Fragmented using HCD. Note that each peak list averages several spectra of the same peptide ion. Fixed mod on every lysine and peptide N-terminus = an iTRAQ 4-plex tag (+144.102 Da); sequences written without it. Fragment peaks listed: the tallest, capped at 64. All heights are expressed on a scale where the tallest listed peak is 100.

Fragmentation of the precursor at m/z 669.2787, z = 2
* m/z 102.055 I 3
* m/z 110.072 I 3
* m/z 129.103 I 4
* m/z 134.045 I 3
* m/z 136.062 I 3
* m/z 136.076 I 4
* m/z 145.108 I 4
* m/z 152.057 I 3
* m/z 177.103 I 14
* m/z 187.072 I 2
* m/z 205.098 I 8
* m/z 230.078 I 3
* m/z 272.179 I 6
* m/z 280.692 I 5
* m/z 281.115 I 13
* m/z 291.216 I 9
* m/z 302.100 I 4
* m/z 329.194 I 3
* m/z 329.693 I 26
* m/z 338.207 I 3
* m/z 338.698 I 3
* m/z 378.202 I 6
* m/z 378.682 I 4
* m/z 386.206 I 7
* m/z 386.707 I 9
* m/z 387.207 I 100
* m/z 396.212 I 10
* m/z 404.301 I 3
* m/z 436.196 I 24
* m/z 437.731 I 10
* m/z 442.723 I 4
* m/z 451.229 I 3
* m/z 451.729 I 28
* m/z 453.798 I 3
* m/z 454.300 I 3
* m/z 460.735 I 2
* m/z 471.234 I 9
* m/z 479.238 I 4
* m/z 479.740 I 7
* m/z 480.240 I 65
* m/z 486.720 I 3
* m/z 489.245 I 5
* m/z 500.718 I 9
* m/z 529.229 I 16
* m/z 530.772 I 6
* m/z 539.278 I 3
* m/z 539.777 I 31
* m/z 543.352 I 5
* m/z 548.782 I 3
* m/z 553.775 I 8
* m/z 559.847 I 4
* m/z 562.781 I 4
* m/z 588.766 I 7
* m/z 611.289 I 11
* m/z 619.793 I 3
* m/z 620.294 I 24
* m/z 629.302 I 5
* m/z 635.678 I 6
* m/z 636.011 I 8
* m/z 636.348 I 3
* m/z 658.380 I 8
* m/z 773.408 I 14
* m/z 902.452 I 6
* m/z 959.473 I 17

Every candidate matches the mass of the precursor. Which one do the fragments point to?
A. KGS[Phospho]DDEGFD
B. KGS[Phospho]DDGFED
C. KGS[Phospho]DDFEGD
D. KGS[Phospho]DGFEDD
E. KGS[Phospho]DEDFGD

The peptide is KGS[Phospho]DDEGFD (A). b and y ions that find a matching peak: 6 for A, 3 for B, 3 for C, 2 for D and 3 for E.

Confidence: confident, 99%
Peak labels: y(1) +D = 134.05 | y(2) +F = 281.12 | b(4)²⁺ = 378.68 | b(5)²⁺ +D = 436.20 | b(6)²⁺ +E = 500.72 | b(7)²⁺ +G = 529.23 | b(3)-H3PO4 = 543.35 | b(4)-H3PO4 = 658.38 | b(4)-H3PO4²⁺ = 329.69 | b(5)-H3PO4 = 773.41 | b(5)-H3PO4²⁺ = 387.21 | b(6)-H3PO4 = 902.45 | b(6)-H3PO4²⁺ = 451.73 | b(7)-H3PO4 = 959.47 | b(7)-H3PO4²⁺ = 480.24 | b(8)-H3PO4²⁺ = 553.78 | precursor-H3PO4²⁺ = 620.29 | internal-GF-CO = 177.10 | internal-EG = 187.07 | internal-GF = 205.10 | internal-DEG = 302.10 | imm E = 102.06 | tag ion = 145.11